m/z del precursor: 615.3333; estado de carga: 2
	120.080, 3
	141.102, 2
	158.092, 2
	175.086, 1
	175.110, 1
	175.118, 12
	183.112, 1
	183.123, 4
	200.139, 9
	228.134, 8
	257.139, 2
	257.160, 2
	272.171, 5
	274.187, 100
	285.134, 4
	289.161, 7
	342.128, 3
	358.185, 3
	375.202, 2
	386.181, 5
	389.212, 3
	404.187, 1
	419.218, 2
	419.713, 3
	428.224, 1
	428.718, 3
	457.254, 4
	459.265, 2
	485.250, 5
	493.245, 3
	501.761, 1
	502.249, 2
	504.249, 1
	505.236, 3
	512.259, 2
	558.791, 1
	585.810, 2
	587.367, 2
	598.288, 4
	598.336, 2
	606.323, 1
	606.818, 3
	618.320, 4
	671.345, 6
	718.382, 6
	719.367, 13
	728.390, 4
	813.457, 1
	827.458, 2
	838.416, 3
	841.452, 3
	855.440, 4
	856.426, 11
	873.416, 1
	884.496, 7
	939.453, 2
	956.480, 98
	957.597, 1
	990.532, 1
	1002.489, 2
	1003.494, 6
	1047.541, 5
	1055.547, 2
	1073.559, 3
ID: [Delta:H(2)C(2)]-RGYVIPEDVR [90%]
Monoisotopic mass: 1228.6564 Da; Mass error: -3.6 ppm; Explained intensity: 62%; Bonds covered: 6 of 9; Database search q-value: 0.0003; From protein: ATPase associated with various cellular activities, AAA_3 (Fjoh_0715, A5FM23); Organism: Flavobacterium johnsoniae; Order taken from the database: G2-Y3, I5-E7
Peaks accounted for: 274.187 y2+, 956.480 b8+, 175.118 y1+, 1047.541 y9+, 485.250 b4-NH3+, 386.181 b3-NH3+, 183.123 b1+, 728.390 y6+, 606.818 p-NH3++, 841.452 b7+, 389.212 y3+, 342.128 int PED, 1055.547 b9+, 158.092 y1-NH3+, 257.160 y2-NH3+, 939.453 b8-NH3+, 827.458 y7+, 598.336 b5-NH3+, 813.457 a7+, 606.323 p-H2O++

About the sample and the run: In terms of species, the sample is from Flavobacterium johnsoniae UW101. Experimental condition: strain: UW101; extract: SDS-PAGE gel bands, trypsin digest. The protease here was trypsin. The mass spectrometer was Orbitrap Fusion Lumos.